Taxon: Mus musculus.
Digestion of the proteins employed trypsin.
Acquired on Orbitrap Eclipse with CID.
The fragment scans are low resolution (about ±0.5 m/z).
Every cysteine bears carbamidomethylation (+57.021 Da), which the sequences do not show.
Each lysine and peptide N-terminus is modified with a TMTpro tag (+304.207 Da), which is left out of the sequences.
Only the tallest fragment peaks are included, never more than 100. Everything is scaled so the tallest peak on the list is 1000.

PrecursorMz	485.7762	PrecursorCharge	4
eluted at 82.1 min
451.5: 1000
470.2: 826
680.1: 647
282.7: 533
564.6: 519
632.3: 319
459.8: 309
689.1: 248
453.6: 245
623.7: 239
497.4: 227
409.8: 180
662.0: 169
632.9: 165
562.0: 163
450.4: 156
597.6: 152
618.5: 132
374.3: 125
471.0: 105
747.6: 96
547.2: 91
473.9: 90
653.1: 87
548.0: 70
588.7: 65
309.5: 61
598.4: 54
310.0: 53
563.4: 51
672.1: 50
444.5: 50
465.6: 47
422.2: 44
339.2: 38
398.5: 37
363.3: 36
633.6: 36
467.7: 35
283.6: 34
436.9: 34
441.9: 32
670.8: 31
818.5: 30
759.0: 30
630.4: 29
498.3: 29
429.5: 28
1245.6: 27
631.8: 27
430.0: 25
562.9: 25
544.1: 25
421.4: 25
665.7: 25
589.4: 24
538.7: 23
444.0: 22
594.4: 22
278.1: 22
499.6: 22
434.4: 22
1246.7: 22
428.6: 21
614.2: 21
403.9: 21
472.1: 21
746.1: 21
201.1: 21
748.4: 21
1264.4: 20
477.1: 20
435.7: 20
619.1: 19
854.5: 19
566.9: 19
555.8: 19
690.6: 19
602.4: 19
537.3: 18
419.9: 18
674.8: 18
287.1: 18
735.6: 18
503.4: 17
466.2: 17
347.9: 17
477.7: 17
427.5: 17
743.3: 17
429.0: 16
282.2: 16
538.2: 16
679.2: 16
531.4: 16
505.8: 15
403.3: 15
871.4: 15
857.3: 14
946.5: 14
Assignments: 451.5 -> y1+, 564.6 -> y2+, 282.7 -> y2++, 562.0 -> y7++, 597.6 -> y8++, 662.0 -> y9++, 434.4 -> b1+, 547.2 -> b2+, 618.5 -> b3+, 747.6 -> b4+, 818.5 -> b5+, 409.8 -> b5++, 473.9 -> b6++, 632.3 -> b9++, 653.1 -> y9-H2O++, 623.7 -> b9-H2O++, 680.1 -> b10-H2O++, 748.4 -> b4+ 13C
Assignment: ELAEAQDDSILK [99%]
Modifications: only the fixed ones; Chemical formula: C72[13C]14H144N16[15N]4O29; Monoisotopic mass: 1939.0759 Da; Mass error: -0.1 ppm; Intensity explained: 51%; Order not shown by the fragments: D7-S9